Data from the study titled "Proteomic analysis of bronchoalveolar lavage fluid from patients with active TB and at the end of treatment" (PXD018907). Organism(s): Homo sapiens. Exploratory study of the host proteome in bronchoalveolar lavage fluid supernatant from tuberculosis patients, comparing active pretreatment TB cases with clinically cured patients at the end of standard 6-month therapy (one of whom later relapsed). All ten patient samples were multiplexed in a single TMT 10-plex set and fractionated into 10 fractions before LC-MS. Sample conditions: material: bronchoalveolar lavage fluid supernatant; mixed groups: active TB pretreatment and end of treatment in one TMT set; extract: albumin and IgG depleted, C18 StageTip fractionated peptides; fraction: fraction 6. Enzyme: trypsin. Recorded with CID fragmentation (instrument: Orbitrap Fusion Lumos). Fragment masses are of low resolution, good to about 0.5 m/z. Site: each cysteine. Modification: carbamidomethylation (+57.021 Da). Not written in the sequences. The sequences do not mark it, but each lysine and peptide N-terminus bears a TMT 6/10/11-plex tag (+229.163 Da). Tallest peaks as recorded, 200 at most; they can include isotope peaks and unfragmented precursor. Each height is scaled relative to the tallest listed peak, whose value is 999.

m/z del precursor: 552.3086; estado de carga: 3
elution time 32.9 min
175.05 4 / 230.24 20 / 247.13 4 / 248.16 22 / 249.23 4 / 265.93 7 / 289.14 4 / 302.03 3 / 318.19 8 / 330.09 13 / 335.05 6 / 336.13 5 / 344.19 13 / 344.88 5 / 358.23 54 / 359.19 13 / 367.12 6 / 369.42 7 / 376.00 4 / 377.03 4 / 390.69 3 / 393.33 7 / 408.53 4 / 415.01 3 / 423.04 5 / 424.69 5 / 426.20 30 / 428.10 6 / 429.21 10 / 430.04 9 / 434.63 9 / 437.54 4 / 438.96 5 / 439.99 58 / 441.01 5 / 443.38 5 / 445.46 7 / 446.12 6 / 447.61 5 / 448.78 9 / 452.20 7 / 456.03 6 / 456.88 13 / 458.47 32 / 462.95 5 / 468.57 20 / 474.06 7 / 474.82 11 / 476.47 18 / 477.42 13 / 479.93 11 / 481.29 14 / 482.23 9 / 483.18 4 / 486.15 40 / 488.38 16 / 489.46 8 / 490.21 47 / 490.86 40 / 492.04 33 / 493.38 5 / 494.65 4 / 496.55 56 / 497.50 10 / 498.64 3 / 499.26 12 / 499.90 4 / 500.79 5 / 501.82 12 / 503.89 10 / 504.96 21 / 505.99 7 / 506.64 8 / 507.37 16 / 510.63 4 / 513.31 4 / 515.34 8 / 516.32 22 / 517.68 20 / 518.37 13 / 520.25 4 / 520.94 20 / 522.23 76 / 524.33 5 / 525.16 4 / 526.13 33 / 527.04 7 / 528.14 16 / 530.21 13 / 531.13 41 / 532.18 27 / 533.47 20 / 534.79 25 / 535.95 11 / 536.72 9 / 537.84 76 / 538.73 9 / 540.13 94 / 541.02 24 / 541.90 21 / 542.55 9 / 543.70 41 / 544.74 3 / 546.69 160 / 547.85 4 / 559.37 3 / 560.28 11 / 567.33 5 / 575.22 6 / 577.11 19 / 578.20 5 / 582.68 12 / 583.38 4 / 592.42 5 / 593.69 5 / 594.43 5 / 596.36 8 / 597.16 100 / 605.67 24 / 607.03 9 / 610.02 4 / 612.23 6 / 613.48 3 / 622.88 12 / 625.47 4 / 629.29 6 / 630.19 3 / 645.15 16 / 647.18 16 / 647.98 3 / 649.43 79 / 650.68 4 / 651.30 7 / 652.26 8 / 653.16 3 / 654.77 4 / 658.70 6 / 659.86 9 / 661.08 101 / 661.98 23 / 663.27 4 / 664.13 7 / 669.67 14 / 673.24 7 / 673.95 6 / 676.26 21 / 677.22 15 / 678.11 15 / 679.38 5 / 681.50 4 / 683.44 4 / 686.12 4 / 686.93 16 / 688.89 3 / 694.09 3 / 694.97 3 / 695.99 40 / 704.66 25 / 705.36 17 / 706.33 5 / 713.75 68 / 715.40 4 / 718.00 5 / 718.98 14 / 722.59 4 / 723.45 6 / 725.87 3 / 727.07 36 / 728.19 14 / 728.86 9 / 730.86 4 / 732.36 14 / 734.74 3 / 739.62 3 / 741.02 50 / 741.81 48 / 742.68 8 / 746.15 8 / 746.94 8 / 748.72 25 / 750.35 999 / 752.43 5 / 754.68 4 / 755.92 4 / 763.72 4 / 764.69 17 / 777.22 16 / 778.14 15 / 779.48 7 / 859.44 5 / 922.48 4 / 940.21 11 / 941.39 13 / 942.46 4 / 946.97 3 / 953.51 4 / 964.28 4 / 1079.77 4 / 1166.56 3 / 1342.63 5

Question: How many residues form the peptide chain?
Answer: The peptide is 9 residues long.

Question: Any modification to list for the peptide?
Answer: None.

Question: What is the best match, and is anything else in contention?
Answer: QKYTVNQCR
Match probability: 99%

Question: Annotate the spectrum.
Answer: 546.69 [parent-H2O+++] | 661.08 [b7++] | 597.16 [b6++] | 540.13 [b5++] | 649.43 [y8++] | 439.99 [b3++] | 358.23 [b1+] | 741.02 [b8++] | 490.21 [b4++] | 676.26 [y5+] | 359.19 [b1+ isotope]

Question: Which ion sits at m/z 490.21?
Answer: At m/z 490.21: b4++, corresponding to the first 4 residues (QKYT), charge 2+.

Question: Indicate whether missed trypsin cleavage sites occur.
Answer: The number of missed sites is 1: after K2.